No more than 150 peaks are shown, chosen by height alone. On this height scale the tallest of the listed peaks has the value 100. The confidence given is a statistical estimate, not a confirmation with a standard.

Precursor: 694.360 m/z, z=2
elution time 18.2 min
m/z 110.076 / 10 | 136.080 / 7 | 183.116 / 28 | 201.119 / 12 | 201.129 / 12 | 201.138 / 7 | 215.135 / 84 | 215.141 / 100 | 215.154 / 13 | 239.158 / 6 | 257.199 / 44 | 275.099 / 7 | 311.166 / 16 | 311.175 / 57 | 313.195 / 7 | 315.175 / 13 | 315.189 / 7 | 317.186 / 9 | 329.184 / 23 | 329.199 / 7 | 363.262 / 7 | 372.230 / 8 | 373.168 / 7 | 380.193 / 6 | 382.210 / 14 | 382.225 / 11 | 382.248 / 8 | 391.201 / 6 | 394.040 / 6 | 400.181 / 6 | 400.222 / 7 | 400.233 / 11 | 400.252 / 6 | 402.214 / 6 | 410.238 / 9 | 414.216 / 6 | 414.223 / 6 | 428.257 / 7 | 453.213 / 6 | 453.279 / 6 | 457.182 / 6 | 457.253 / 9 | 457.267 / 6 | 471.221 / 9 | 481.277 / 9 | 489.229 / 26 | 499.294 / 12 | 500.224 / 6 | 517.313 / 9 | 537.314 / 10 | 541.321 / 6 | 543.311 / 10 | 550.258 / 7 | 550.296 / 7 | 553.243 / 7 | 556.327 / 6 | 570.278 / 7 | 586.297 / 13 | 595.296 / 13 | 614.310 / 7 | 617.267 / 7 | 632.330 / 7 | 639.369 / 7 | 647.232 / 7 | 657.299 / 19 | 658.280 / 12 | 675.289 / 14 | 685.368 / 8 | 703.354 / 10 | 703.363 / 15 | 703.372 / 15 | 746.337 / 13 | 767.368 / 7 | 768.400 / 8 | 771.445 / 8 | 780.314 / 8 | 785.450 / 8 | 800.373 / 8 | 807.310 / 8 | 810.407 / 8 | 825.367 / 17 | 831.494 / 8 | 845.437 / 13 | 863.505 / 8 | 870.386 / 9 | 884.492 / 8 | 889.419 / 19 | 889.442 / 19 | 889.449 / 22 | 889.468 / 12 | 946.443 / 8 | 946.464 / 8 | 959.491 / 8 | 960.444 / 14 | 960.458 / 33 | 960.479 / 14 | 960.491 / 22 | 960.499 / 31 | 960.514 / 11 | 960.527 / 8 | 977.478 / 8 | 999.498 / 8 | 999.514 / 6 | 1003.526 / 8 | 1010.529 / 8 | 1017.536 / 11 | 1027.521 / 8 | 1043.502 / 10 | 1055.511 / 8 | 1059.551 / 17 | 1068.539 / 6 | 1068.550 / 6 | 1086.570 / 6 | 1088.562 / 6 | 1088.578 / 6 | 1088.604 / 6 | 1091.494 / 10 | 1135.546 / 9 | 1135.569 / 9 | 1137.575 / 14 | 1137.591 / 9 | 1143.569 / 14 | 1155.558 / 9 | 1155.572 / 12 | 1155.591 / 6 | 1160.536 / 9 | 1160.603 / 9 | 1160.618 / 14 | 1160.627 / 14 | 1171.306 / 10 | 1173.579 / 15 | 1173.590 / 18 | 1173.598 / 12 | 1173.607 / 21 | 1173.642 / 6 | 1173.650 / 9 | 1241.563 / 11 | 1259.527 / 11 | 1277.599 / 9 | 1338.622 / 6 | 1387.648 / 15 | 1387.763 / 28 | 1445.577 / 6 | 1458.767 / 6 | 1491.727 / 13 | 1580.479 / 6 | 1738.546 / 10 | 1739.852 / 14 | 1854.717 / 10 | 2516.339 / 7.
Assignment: GAVTVAWKADSSPV
Match confidence: 99%
PTMs: none; Monoisotopic mass: 1386.7143 Da; Bonds covered: 9 of 13; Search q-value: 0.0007; Observed mass: 1386.705 Da
Peak annotations: 215.141 y2, 311.175 b4-H2O, 329.184 b4, 410.238 b5-H2O, 428.257 b5, 457.253 internal-AWKA, 481.277 b6-H2O, 499.294 b6, 685.368 b7, 703.363 y7, 884.492 b9, 889.442 y8, 960.479 y9, 999.514 b10, 1059.551 y10, 1068.550 b11-H2O, 1086.570 b11, 1143.569 y11-NH3, 1155.572 b12-H2O, 1160.603 y11, 1173.590 b12

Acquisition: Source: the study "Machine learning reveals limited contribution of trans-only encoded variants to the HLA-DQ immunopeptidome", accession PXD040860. The biological material was derived from Homo sapiens. Conditions of this sample: run type: fraction series; strain: IHW09084; material: HLA-homozygous B lymphoblastoid cells; medium: RPMI with 15% fetal bovine serum and sodium pyruvate; extract: HLA-DQ-bound peptides (SPVL3 antibody affinity eluate); fraction: RP-HPLC fraction 21. The peptides were measured without protease digestion. The measurements were made on TripleTOF 5600.